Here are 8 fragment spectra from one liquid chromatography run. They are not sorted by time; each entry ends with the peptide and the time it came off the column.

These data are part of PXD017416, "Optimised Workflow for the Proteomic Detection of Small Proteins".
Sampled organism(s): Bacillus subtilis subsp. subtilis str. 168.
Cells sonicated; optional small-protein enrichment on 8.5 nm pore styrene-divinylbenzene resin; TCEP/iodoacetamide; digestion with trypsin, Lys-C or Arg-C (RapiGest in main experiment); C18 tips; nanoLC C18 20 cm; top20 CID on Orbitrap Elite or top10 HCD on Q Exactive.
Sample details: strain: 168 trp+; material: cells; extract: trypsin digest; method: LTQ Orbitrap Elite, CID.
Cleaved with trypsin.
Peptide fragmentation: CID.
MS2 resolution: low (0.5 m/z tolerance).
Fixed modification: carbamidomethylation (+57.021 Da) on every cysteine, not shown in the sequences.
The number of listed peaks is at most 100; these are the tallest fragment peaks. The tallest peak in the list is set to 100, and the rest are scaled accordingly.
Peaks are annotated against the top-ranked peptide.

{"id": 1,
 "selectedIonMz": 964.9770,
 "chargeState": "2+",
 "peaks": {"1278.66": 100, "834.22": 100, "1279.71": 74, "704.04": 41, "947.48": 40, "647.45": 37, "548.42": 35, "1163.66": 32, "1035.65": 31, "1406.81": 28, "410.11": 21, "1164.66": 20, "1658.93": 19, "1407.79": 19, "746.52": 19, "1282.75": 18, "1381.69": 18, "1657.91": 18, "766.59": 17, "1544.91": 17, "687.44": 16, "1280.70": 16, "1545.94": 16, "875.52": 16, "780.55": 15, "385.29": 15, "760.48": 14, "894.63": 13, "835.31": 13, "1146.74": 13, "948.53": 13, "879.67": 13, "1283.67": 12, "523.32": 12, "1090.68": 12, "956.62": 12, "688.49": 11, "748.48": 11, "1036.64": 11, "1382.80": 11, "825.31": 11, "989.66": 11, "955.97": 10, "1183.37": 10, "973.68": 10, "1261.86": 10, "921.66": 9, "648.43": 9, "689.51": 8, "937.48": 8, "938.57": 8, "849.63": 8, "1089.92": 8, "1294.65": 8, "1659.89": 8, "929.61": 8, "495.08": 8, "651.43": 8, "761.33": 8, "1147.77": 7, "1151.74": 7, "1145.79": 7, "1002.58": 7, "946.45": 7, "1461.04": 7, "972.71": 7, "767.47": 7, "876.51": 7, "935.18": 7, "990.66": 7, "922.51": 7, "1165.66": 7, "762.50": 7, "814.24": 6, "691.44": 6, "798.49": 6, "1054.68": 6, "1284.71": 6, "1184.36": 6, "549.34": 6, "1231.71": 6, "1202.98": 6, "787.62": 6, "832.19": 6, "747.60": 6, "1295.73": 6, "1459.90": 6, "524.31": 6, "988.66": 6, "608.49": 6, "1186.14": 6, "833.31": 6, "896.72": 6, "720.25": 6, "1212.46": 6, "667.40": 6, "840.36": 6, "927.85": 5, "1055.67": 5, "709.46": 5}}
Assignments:
y3	385.29
b3	410.11
b4	523.32
y4	548.42
y4 isotope	549.34
y5	647.45
y5 isotope	648.43
b5	651.43
y11++	704.04
y6	746.52
y6 isotope	747.60
b6-H2O	748.48
y12++	760.48
b6	766.59
b6 isotope	767.47
y13++	834.22
y7	875.52
b7	894.63
prec-H2O++	955.97
y8	1035.65
y8 isotope	1036.64
b8	1054.68
y9-H2O	1145.79
y9-NH3	1146.74
y9-NH3 isotope	1147.77
y9	1163.66
y9 isotope	1164.66
y10	1278.66
y10 isotope	1279.71
b10	1282.75
b10 isotope	1283.67
b11	1381.69
b11 isotope	1382.80
y11	1406.81
y11 isotope	1407.79
b12	1544.91
b12 isotope	1545.94
b13	1657.91
b13 isotope	1658.93
Interpretation: FDFLKDQCEVVYLPR
Reliability: high
Competing matches: -
Eluted at 111.9 min

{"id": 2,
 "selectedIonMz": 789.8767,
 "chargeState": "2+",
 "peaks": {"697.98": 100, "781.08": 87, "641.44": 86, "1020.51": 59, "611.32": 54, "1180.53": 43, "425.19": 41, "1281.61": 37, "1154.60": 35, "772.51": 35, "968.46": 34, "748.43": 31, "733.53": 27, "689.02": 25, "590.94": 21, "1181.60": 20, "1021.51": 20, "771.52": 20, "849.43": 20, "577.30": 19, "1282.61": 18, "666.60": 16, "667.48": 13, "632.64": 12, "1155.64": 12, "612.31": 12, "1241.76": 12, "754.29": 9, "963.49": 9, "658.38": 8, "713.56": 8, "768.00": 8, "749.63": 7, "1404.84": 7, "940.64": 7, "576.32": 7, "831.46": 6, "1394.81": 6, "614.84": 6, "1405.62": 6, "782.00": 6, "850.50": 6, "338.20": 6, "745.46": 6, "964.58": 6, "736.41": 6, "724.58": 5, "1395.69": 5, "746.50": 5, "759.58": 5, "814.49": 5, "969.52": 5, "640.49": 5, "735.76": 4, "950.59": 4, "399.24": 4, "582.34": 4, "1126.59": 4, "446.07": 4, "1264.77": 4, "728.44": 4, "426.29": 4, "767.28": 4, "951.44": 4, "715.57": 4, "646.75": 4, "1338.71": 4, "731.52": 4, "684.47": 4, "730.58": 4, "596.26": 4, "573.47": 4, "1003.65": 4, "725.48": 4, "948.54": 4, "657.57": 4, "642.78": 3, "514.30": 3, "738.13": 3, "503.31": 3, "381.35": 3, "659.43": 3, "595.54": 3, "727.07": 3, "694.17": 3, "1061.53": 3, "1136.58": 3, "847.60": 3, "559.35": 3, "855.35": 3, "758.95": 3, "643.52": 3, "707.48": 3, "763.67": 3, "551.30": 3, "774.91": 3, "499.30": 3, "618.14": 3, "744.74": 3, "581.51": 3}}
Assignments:
y2	338.20
b4-H2O	381.35
b4	399.24
y3	425.19
y3 isotope	426.29
b5	559.35
y9++	590.94
y4	611.32
y4 isotope	612.31
y10++	641.44
y11-H2O++	689.02
y11++	697.98
y12++	733.53
y5	748.43
y5 isotope	749.63
prec-H2O++	781.08
b8-NH3	814.49
y6	849.43
y6 isotope	850.50
y7	963.49
y7 isotope	964.58
b9	968.46
b9 isotope	969.52
y8	1020.51
y8 isotope	1021.51
a10	1126.59
b10-H2O	1136.58
b10	1154.60
b10 isotope	1155.64
y9	1180.53
y9 isotope	1181.60
b11	1241.76
y10	1281.61
y10 isotope	1282.61
Interpretation: IAITCGNTHWSYR
Reliability: very high
Competing matches: -
Eluted at 55.8 min

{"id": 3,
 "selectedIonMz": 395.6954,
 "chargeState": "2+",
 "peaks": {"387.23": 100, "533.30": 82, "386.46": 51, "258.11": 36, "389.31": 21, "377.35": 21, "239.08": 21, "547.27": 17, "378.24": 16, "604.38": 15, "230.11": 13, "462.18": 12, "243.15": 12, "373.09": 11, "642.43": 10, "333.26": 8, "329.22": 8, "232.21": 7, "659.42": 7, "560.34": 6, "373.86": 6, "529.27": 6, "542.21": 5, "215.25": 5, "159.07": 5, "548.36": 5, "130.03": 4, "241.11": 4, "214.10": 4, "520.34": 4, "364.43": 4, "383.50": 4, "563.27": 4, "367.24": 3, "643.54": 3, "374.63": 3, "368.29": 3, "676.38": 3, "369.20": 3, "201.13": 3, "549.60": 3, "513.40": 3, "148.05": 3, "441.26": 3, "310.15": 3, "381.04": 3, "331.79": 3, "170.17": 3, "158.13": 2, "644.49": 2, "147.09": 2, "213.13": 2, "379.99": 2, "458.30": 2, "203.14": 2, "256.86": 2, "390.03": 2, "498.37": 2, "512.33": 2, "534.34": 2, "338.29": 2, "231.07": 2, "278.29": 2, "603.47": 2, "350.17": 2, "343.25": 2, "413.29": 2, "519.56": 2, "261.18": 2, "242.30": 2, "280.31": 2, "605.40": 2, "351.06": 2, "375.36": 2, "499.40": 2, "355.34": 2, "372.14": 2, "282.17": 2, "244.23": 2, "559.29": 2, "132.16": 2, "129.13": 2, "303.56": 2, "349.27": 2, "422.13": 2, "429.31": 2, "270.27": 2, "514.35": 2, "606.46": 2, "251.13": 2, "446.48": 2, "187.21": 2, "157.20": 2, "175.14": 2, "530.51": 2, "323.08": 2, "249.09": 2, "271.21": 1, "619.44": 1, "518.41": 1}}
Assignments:
y1-NH3	158.13
a2	230.11
y2	232.21
b2	258.11
b3	329.22
y3	333.26
prec-H2O++	386.46
b4	458.30
y4	462.18
y5	533.30
y5 isotope	534.34
y6	604.38
y6 isotope	605.40
Interpretation: WAAETGR
Reliability: very high
Competing matches: -
Eluted at 19.3 min

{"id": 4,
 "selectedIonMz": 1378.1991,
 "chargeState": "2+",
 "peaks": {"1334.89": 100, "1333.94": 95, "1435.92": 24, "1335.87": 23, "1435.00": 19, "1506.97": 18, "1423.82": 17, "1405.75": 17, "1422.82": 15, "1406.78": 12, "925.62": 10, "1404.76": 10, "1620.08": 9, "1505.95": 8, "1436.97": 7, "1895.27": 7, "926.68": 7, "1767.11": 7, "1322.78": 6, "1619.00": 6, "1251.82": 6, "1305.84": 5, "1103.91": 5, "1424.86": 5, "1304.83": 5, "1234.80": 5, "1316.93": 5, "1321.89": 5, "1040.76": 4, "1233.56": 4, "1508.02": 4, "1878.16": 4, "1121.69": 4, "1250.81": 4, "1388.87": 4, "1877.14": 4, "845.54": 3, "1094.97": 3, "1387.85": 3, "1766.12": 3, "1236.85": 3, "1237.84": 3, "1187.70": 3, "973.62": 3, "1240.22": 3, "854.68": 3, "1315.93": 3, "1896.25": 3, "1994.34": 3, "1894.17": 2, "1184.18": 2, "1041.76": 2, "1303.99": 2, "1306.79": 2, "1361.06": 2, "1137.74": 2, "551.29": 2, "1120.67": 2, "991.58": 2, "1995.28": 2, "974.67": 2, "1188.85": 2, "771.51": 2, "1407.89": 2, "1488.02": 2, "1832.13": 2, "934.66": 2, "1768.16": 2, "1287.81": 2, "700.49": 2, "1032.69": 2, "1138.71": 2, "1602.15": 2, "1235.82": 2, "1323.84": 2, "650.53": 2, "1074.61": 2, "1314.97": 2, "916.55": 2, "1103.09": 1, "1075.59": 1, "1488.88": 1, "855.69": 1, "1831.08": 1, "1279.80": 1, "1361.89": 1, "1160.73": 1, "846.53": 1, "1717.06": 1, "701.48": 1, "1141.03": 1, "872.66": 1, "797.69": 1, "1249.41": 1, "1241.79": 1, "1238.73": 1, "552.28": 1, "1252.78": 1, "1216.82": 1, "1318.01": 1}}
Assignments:
b4	551.29
y5	650.53
b7-NH3	845.54
b7-NH3 isotope	846.53
y8	925.62
y8 isotope	926.68
b8-NH3	973.62
b8-NH3 isotope	974.67
y9	1040.76
y9 isotope	1041.76
b9-NH3	1120.67
y10-H2O	1121.69
b9	1137.74
b9 isotope	1138.71
b10-NH3	1233.56
y11	1236.85
y11 isotope	1237.84
b10	1250.81
b11-NH3	1304.83
y12-H2O	1315.93
b11	1321.89
y12	1333.94
b12-H2O	1404.76
b12-NH3	1405.75
b12-NH3 isotope	1406.78
b12	1422.82
b12 isotope	1423.82
y13	1435.00
y14	1505.95
y15	1619.00
y16	1766.12
y17-NH3	1877.14
y17-NH3 isotope	1878.16
y17	1894.17
Interpretation: YNLCPDVQFLATPPVDGAFVQYIK
Reliability: very high
Competing matches: -
Eluted at 146.0 min

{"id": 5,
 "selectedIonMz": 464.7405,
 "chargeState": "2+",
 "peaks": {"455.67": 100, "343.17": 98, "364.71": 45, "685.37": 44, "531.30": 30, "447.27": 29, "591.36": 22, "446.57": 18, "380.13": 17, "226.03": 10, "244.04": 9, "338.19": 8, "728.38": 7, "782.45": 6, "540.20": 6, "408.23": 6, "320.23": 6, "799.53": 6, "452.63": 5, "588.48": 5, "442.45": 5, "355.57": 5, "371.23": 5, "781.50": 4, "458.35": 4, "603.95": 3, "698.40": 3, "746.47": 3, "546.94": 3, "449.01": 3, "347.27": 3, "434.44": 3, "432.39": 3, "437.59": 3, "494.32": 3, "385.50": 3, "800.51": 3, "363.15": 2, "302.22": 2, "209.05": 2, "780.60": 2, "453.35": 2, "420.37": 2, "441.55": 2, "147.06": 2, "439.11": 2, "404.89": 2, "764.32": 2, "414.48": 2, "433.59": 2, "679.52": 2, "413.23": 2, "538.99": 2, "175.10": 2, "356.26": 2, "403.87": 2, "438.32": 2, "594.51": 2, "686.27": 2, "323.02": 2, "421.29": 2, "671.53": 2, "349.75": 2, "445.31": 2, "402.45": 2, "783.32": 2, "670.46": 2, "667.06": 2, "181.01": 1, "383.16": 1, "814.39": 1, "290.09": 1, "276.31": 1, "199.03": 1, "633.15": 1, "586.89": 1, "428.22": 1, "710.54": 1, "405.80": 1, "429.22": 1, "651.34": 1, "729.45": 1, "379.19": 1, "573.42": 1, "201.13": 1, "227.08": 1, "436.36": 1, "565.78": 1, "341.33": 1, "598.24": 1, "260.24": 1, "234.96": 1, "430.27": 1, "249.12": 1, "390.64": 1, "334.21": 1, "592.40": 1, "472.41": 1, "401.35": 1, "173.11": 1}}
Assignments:
b2-H2O	226.03
b2	244.04
y7++	343.17
y3	347.27
b4-H2O	380.13
y4	434.44
prec-H2O++	455.67
y5	531.30
y6	588.48
y7	685.37
y7 isotope	686.27
y8-H2O	781.50
y8	799.53
y8 isotope	800.51
Interpretation: ENPGPSSIK
Reliability: very high
Competing matches: -
Eluted at 19.6 min

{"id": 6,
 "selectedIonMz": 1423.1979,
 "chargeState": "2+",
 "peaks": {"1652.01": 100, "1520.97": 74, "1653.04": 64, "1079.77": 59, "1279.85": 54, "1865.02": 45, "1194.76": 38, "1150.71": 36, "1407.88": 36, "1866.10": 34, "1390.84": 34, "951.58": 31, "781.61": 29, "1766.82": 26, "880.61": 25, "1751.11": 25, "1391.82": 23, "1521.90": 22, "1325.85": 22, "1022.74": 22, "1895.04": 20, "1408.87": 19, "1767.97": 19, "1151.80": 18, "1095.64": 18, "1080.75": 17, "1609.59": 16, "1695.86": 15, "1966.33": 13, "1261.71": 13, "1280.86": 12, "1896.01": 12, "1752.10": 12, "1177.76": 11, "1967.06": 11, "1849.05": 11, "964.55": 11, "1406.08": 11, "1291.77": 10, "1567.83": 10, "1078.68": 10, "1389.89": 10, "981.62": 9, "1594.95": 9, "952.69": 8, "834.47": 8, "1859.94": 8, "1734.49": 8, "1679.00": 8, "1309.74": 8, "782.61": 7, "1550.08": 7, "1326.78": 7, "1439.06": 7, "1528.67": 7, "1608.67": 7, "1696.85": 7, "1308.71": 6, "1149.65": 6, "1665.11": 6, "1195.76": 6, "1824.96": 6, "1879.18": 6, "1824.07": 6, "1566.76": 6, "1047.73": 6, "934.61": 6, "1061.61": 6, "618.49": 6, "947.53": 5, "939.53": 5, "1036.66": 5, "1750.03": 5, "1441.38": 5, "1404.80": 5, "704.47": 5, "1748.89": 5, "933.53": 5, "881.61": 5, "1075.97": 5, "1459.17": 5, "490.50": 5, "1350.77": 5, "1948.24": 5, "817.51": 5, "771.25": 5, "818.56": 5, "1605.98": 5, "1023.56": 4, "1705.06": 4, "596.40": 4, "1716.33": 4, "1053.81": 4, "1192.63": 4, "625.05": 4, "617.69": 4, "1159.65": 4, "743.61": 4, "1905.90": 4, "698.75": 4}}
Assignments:
y4	490.50
y5	618.49
b6-NH3	704.47
y6	781.61
y6 isotope	782.61
b7-NH3	817.51
b7	834.47
y7	880.61
y7 isotope	881.61
y8-NH3	934.61
y8	951.58
y8 isotope	952.69
b8-NH3	964.55
b8	981.62
y9	1022.74
y9 isotope	1023.56
b9-NH3	1078.68
y10	1079.77
y10 isotope	1080.75
b9	1095.64
y11	1150.71
y11 isotope	1151.80
b10-NH3	1177.76
b10	1194.76
b10 isotope	1195.76
y12-H2O	1261.71
y12	1279.85
y12 isotope	1280.86
b11-NH3	1308.71
b11	1325.85
b11 isotope	1326.78
y13-H2O	1389.89
y13-NH3	1390.84
y13-NH3 isotope	1391.82
y13	1407.88
y13 isotope	1408.87
y14	1520.97
y14 isotope	1521.90
y15	1652.01
y15 isotope	1653.04
b14-NH3	1679.00
b14	1695.86
b14 isotope	1696.85
b15-H2O	1748.89
y16	1751.11
y16 isotope	1752.10
b16	1824.07
b16 isotope	1824.96
y17	1865.02
y17 isotope	1866.10
b17	1895.04
b17 isotope	1896.01
Interpretation: FCEAVNLFNVMLQEAGAAVYQETLK
Reliability: very high
Competing matches: -
Eluted at 154.0 min

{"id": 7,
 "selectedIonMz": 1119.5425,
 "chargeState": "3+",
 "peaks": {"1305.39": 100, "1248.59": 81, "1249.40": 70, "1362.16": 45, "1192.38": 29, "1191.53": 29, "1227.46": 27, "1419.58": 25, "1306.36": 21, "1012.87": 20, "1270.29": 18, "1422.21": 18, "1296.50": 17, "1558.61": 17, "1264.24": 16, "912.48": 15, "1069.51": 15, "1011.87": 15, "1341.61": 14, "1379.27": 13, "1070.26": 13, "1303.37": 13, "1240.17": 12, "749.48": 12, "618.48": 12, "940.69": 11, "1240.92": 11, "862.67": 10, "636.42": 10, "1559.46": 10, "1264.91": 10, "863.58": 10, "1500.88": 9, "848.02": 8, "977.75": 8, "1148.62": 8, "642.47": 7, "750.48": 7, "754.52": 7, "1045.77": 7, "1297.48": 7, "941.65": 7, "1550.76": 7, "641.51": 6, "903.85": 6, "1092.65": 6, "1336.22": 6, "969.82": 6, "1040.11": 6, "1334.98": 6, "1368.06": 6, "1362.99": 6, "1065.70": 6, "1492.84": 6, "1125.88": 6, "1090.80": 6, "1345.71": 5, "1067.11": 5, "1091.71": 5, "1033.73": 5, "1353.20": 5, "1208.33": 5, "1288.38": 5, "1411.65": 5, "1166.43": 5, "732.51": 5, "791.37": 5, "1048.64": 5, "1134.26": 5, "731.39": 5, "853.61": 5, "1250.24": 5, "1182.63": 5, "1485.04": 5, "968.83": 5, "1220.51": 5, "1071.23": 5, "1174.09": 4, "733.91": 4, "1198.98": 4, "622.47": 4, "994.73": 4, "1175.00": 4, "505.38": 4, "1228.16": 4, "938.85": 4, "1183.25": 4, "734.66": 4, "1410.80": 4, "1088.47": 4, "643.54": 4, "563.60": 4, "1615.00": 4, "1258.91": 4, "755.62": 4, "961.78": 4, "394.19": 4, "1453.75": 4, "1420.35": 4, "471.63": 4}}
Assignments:
b5	636.42
b6-H2O	731.39
b6	749.48
b6 isotope	750.48
y6	754.52
y6 isotope	755.62
y8 or y25-NH3+++	940.69
y19++	1069.51
y21++	1191.53
b10	1220.51
y22++	1248.59
Interpretation: IEDYDLLNDENSIENIVDQIASVIHDNQK
Reliability: very high
Competing matches: -
Eluted at 155.0 min

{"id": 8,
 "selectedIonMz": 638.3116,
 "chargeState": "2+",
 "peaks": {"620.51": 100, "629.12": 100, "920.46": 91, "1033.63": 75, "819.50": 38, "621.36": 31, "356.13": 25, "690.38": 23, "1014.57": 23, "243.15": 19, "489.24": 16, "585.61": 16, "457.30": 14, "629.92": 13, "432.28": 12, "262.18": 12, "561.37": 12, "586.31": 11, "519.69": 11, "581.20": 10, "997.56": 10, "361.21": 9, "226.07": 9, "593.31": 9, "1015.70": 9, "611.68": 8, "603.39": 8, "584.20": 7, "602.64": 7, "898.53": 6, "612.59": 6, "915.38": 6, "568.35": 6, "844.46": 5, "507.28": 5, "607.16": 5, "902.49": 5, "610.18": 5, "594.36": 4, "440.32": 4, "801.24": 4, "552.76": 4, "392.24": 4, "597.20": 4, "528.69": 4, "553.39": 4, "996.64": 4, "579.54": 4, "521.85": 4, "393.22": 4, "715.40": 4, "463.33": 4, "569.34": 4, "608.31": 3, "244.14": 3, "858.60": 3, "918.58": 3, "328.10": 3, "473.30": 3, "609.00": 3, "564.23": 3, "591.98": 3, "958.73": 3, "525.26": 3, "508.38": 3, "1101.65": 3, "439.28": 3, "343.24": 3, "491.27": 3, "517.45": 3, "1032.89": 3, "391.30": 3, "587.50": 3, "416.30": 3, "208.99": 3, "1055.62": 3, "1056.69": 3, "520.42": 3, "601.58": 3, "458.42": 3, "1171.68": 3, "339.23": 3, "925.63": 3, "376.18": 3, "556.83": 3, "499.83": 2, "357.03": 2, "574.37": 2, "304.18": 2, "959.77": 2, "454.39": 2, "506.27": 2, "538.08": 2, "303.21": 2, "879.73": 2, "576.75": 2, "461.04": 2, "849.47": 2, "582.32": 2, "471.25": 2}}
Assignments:
b2-NH3	226.07
b2	243.15
y2	262.18
b3-NH3	339.23
y3-H2O	343.24
b3	356.13
b3 isotope	357.03
y3	361.21
y4	432.28
b4-H2O	439.28
b4-NH3	440.32
b4	457.30
b4 isotope	458.42
y5	561.37
b5-H2O	568.35
y10++	581.20
b5	586.31
b5 isotope	587.50
prec-H2O++	629.12
y6	690.38
b6	715.40
y7	819.50
b7	844.46
y8-H2O	902.49
b8	915.38
y8	920.46
b9-NH3	997.56
b9	1014.57
b9 isotope	1015.70
y9	1033.63
b10	1101.65
Interpretation: NQLTEEEAVSR
Reliability: very high
Competing matches: -
Eluted at 33.9 min